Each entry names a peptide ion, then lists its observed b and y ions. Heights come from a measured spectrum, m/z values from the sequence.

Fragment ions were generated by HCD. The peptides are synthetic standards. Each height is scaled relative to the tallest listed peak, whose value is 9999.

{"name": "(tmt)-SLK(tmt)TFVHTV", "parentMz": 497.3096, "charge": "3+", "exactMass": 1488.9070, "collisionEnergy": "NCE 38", "masses": [110.0706, 118.0863, 219.1339, 317.2022, 356.1928, 394.2757, 430.2863, 444.7996, 518.3338, 567.8680, 636.3975, 1035.6603, 1134.7288], "heights": [6498, 200, 1200, 100, 400, 600, 100, 2600, 9999, 9198, 500, 200, 100], "annotation": ["H immonium", "y1", "y2", "b1", "y3", "b3²⁺", "b2", "b4²⁺", "b5²⁺", "b6²⁺", "b7²⁺", "b5", "b6"]}

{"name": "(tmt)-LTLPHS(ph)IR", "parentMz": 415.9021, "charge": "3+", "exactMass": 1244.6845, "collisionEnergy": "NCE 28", "masses": [175.1190, 288.2030, 296.6338, 343.2543, 345.1602, 396.2525, 444.3019, 455.2014, 479.7517, 557.3860, 592.2603, 654.4388, 689.3130], "heights": [1700, 2400, 1300, 2400, 6601, 900, 9999, 800, 400, 9198, 500, 200, 1300], "annotation": ["y1", "y2", "y4²⁺", "b1", "y5²⁺", "b5²⁺", "b2", "y3", "b6²⁺", "b3", "y4", "b4", "y5"]}

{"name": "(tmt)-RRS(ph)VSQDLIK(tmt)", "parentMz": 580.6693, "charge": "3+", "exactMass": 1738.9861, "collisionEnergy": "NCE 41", "masses": [193.6393, 271.6898, 376.2757, 386.2713, 404.7232, 489.3598, 569.7820, 602.4438, 717.4708, 845.5294, 932.5614], "heights": [100, 1600, 9999, 1500, 200, 5000, 700, 4199, 1000, 200, 300], "annotation": ["b1²⁺", "b2²⁺", "y1", "b1", "b4²⁺", "y2", "b7²⁺", "y3", "y4", "y5", "y6"]}

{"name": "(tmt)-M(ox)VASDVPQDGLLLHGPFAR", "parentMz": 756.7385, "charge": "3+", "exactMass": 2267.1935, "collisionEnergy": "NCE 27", "masses": [342.6824, 399.2245, 455.7665, 490.2773, 540.8193, 547.2987, 684.3576, 710.8884, 749.3701, 760.4226, 797.4417, 848.4385, 861.4521, 910.5258, 1080.6312, 1188.5768], "heights": [2500, 1666, 833, 1666, 2500, 6664, 5834, 9164, 5000, 3332, 3332, 9999, 2500, 1666, 833, 833], "annotation": ["y6²⁺", "y7²⁺", "y8²⁺", "y4", "y10²⁺", "y5", "y6", "y13²⁺", "b5", "y14²⁺", "y7", "b6", "y16²⁺", "y8", "y10", "b9"]}

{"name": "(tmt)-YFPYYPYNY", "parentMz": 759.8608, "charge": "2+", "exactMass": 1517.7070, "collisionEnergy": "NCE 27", "masses": [182.0812, 296.1241, 393.2336, 459.1874, 540.3019, 556.2402, 719.3035, 800.4180, 963.4814, 1223.5974, 1337.6404], "heights": [300, 1200, 300, 100, 1200, 2500, 400, 3601, 9999, 1400, 100], "annotation": ["y1", "y2", "b1", "y3", "b2", "y4", "y5", "b4", "b5", "b7", "b8"]}

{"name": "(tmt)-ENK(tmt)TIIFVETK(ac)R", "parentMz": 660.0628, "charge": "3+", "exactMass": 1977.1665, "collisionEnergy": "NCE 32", "masses": [175.1190, 359.2128, 446.2722, 466.2843, 522.8263, 575.3148, 579.3683, 652.9026, 674.3832, 702.4368, 753.4663, 766.9581, 810.4877, 817.4819, 821.4516, 902.5347, 934.5356, 1047.6198, 1148.6674], "heights": [3401, 1300, 2900, 5400, 9999, 1200, 9198, 6601, 2600, 5497, 900, 6201, 2199, 2900, 4599, 1600, 4299, 800, 700], "annotation": ["y1", "b1", "y3", "b4²⁺", "b5²⁺", "y4", "b6²⁺", "b7²⁺", "y5", "b8²⁺", "y10²⁺", "b9²⁺", "y11²⁺", "b10²⁺", "y6", "b11²⁺", "y7", "y8", "y9"]}

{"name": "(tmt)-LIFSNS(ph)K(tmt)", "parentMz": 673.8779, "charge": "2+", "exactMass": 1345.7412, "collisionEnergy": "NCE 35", "masses": [343.2543, 376.2757, 456.3383, 543.2741, 603.4067, 657.3170, 690.4388, 744.3491, 804.4817, 891.4175, 1004.5015], "heights": [9999, 5698, 7299, 200, 3000, 200, 1200, 400, 900, 400, 700], "annotation": ["b1", "y1", "b2", "y2", "b3", "y3", "b4", "y4", "b5", "y5", "y6"]}

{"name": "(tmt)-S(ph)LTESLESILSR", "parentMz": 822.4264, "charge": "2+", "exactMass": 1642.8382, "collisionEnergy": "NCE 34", "masses": [175.1190, 262.1510, 375.2350, 397.1686, 488.3191, 575.3511, 611.3003, 704.3937, 740.3429, 817.4778, 827.3749, 904.5098, 940.4590, 1033.5524, 1069.5016, 1134.6001, 1247.6842, 1382.7018], "heights": [9999, 2500, 3200, 7997, 1899, 9901, 400, 3501, 2500, 2700, 1400, 7299, 600, 4099, 1800, 6699, 5898, 700], "annotation": ["y1", "y2", "y3", "b1", "y4", "y5", "b3", "y6", "b4", "y7", "b5", "y8", "b6", "y9", "b7", "y10", "y11", "b10"]}

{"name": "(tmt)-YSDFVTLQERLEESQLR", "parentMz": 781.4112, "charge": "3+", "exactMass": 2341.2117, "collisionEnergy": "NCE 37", "masses": [175.1190, 288.2030, 393.2336, 416.2616, 480.2656, 503.2936, 515.7856, 595.2925, 632.3362, 644.3362, 700.8782, 734.8853, 742.3609, 751.4021, 761.3788, 791.4274, 800.9363, 841.4293, 855.9487, 874.4629, 920.4700, 942.4770, 963.9860, 975.5000, 1028.0153, 1055.5610, 1084.5573, 1183.6196], "heights": [9706, 882, 2646, 588, 1177, 4707, 2353, 9999, 3235, 294, 294, 882, 7060, 588, 2646, 294, 588, 3823, 1177, 6469, 1177, 2646, 588, 1177, 588, 588, 1471, 294], "annotation": ["y1", "y2", "b1", "y3", "b2", "y4", "y8²⁺", "b3", "y5", "y10²⁺", "y11²⁺", "b10²⁺", "b4", "y12²⁺", "y6", "b11²⁺", "y13²⁺", "b5", "b12²⁺", "y7", "b13²⁺", "b6", "b14²⁺", "y16²⁺", "b15²⁺", "b7", "b16²⁺", "b8"]}

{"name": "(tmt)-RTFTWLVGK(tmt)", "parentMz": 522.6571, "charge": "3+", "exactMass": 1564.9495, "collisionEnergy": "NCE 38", "masses": [193.6393, 244.1631, 317.6974, 368.2212, 376.2757, 386.2713, 433.2972, 461.2608, 517.8029, 532.3656, 567.3371, 634.3874, 645.4497, 735.4351, 831.5290, 921.5144, 1034.5985, 1133.6669], "heights": [200, 200, 200, 1200, 1100, 200, 9999, 3798, 3999, 8197, 1100, 200, 2600, 1000, 700, 1400, 900, 200], "annotation": ["b1²⁺", "b2²⁺", "b3²⁺", "b4²⁺", "y1", "b1", "y2", "b5²⁺", "b6²⁺", "y3", "b7²⁺", "b3", "y4", "b4", "y5", "b5", "b6", "b7"]}

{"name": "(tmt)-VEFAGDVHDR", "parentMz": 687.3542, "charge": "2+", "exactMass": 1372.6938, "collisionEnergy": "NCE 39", "masses": [175.1190, 290.1459, 329.2386, 427.2048, 458.2812, 526.2732, 542.7849, 600.2983, 605.3496, 641.3002, 676.3867, 698.3217, 733.4082, 769.3588, 848.4351, 916.4272, 947.5035, 1045.4697, 1199.5895], "heights": [9999, 1000, 2800, 900, 3401, 6699, 200, 300, 1400, 200, 800, 400, 600, 500, 6498, 1000, 1200, 1100, 800], "annotation": ["y1", "y2", "b1", "y3", "b2", "y4", "b8²⁺", "b9²⁺", "b3", "y5", "b4", "y6", "b5", "y7", "b6", "y8", "b7", "y9", "b9"]}

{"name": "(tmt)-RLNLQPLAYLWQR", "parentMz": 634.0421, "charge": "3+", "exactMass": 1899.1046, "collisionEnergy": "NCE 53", "masses": [175.1190, 193.6393, 250.1813, 303.1775, 307.2028, 363.7448, 386.2713, 427.7741, 476.3005, 489.2568, 499.3554, 532.8425, 602.3409, 613.3983, 726.4824, 765.4042, 836.4413, 854.5410, 949.5254, 1046.5781, 1064.6777, 1135.7148], "heights": [9999, 4204, 724, 2754, 7392, 1883, 3188, 9564, 4926, 2463, 1160, 2754, 1449, 4057, 2319, 1014, 1739, 2174, 724, 1014, 290, 290], "annotation": ["y1", "b1²⁺", "b2²⁺", "y2", "b3²⁺", "b4²⁺", "b1", "b5²⁺", "b6²⁺", "y3", "b2", "b7²⁺", "y4", "b3", "b4", "y5", "y6", "b5", "y7", "y8", "b7", "b8"]}

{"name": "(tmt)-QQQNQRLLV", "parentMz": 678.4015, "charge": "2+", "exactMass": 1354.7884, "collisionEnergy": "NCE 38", "masses": [118.0863, 231.1703, 358.2288, 486.2874, 500.3555, 506.7779, 563.3199, 614.3459, 619.8620, 628.4141, 728.3889, 742.4570, 856.4474, 870.5156, 998.5742], "heights": [143, 2142, 7001, 4714, 1000, 9999, 3857, 4570, 3713, 1000, 3571, 1142, 1999, 1428, 3000], "annotation": ["y1", "y2", "b1", "b2", "y4", "b6²⁺", "b7²⁺", "b3", "b8²⁺", "y5", "b4", "y6", "b5", "y7", "y8"]}

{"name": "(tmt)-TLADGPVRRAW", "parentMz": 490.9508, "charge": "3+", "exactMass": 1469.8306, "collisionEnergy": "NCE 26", "masses": [421.2432, 444.3019, 515.3391, 630.3660, 687.3875], "heights": [9999, 238, 238, 5712, 238], "annotation": ["y7²⁺", "b2", "b3", "b4", "b5"]}